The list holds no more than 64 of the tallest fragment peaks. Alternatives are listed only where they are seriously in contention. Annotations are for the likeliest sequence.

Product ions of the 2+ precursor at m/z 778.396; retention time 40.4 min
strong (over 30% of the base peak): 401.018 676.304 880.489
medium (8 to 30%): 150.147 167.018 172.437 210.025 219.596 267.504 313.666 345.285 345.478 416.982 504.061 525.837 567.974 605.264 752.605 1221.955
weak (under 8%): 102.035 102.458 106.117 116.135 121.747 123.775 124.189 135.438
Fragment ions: none
ID: unassigned

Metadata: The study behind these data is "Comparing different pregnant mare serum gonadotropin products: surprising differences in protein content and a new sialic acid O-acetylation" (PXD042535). Sample from Equus caballus. Sample conditions: material: pregnant mare serum gonadotropin product; product: company C. The protease here was trypsin. The mass spectrometer was Q Exactive.